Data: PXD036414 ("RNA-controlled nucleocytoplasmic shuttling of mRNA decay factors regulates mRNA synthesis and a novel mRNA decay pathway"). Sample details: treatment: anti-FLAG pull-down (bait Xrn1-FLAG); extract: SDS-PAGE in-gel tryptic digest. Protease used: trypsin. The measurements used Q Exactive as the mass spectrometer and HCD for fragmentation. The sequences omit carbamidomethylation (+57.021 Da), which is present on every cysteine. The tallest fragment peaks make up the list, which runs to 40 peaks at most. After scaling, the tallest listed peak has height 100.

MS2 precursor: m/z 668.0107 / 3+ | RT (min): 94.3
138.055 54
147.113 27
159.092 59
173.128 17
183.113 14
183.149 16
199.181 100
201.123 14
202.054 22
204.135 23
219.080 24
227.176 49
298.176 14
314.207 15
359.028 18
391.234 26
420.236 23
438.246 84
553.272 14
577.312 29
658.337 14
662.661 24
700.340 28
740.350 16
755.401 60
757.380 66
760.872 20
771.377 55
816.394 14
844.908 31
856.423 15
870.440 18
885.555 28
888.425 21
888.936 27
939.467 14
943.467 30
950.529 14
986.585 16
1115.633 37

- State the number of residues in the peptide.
  18 amino acid residues.

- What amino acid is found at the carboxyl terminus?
  K, lysine.

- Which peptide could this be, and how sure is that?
  LISPISLM[Oxidation]NM[Oxidation]VAFDPHGK, probability 99%

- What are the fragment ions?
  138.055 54 ?
147.113 27 y1
159.092 59 ?
173.128 17 ?
183.113 14 ?
183.149 16 ?
199.181 100 a2
201.123 14 ?
202.054 22 ?
204.135 23 y2
219.080 24 ?
227.176 49 b2
298.176 14 int ISP
314.207 15 b3
359.028 18 ?
391.234 26 ?
420.236 23 y4-18
438.246 84 y4
553.272 14 y5
577.312 29 ?
658.337 14 ?
662.661 24 ?
700.340 28 y6
740.350 16 ?
755.401 60 ?
757.380 66 ?
760.872 20 ?
771.377 55 y7
816.394 14 ?
844.908 31 y15(2+)
856.423 15 y16-64(2+)
870.440 18 y8
885.555 28 ?
888.425 21 y16(2+)
888.936 27 ?
939.467 14 ?
943.467 30 ?
950.529 14 ?
986.585 16 ?
1115.633 37 ?

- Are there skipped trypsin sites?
  Count: 0.